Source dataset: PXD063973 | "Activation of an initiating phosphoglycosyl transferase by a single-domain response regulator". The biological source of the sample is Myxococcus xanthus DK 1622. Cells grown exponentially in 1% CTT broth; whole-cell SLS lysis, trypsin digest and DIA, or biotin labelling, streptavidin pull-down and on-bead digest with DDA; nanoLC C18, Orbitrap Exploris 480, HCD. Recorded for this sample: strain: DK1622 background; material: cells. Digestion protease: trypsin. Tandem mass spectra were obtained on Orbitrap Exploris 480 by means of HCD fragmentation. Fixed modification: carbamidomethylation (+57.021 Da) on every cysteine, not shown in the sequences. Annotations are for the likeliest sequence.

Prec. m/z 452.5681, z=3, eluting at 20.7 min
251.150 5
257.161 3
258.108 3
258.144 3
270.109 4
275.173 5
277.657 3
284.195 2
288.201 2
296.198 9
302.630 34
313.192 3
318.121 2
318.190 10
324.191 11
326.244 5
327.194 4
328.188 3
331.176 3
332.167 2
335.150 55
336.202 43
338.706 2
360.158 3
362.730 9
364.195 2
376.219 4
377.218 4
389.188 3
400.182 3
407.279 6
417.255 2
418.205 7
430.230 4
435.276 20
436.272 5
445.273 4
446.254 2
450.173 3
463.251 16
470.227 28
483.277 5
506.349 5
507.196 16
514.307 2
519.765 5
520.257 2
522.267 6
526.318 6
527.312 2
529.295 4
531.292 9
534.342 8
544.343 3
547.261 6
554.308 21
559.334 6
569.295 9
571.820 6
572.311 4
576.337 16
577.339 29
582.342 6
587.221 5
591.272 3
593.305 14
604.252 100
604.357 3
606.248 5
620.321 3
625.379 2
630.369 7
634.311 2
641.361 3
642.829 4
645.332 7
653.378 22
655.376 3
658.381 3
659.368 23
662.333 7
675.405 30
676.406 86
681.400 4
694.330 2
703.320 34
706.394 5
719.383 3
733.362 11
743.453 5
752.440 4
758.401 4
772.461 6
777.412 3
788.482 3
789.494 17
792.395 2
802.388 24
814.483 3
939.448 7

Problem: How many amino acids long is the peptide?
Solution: The peptide has 12 residues.

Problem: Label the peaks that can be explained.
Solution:
335.150 y2 +CR
450.173 y3 +D
507.196 y4 +G
604.252 y5 +P
302.630 y5 2+
703.320 y6 +V
802.388 y7 +V
939.448 y8 +H
470.227 y8 2+
519.765 y9 2+ +V
569.295 y10 2+ +V
642.829 y11 2+ +F
417.255 b4
554.308 b5 +H
277.657 b5 2+
653.378 b6 +V
327.194 b6 2+
752.440 b7 +V
318.121 y2-NH3
587.221 y5-NH3
634.311 y11-NH3 2+
318.190 b6-H2O 2+
526.318 a5
625.379 a6
270.109 internal-PGD
296.198 internal-VVP
336.202 internal-VVH

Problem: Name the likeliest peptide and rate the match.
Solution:
#1 AFVVHVVPGDCR - 0.99
Probably co-isolated: LLVLSTQK/2 at m/z 451.29, with y2 275.173, b3 326.244, y3 376.219, y4 463.251, y5 576.337, y6 675.405